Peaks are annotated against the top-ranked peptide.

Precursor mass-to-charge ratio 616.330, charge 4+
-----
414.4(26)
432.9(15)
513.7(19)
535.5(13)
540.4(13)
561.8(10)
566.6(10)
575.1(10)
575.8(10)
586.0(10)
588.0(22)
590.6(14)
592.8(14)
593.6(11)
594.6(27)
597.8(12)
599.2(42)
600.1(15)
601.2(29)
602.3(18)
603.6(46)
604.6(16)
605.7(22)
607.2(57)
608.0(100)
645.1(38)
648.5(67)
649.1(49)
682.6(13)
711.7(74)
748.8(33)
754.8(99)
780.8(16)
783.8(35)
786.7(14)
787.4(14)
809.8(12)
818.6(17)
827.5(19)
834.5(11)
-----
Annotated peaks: none made
Top hit: unassigned

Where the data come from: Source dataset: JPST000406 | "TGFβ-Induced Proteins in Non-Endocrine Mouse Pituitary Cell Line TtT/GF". The origin of the sample is Mus musculus. Sample details: strain: TtT/GF; material: cultured cells; silac mix: vehicle (light) and SB431542 TGFβ receptor I inhibitor (heavy); fraction: fraction 17. The digestion used trypsin. Acquisition was done on LTQ Orbitrap. Low-resolution MS/MS; allow 0.5 m/z on fragment masses.